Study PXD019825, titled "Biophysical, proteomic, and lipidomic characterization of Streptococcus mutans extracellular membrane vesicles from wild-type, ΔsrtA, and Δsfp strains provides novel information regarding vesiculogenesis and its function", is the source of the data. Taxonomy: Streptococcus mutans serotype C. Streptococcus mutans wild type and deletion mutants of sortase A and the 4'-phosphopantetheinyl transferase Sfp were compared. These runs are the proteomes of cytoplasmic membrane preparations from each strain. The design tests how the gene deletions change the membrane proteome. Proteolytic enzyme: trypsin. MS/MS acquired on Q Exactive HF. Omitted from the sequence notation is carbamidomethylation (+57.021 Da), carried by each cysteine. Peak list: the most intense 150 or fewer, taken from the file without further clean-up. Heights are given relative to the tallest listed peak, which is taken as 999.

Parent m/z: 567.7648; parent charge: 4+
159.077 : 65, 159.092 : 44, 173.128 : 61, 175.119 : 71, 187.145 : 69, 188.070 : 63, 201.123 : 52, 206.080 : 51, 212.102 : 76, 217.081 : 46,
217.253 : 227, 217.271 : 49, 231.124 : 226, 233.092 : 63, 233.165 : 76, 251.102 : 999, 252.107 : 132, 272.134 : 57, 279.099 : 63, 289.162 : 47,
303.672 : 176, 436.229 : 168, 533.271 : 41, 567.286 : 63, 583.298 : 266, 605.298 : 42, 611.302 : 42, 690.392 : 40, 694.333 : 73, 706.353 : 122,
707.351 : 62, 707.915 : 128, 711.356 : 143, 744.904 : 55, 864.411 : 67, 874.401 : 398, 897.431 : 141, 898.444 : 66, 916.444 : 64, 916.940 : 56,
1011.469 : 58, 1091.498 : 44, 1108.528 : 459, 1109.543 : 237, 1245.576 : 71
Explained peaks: y1 175.119, y2 289.162, y3 436.229, y4 583.298, y5 711.356, y6 897.431, y7 1011.469, y8 1108.528, y9 1245.576, y14(2+) 916.444, y14(3+) 611.302, b2 279.099, y2-NH3 272.134, y5-NH3 694.333, y8-NH3 1091.498, a2 251.102, internal SA 159.077, internal PN 212.102, internal TD 217.081, imm W 159.092, a2 isotope 252.107, y14(2+) isotope 916.940
Putative IDs: {"DYSATDIEKHPNWQFFNR": 0.99}
Mods: none
Monoisotopic mass: 2267.0396 Da
Share of listed intensity explained: 57%
Bonds covered: 11 of 17
Order taken from the database: D1-Y2, S3-A4, T5-K9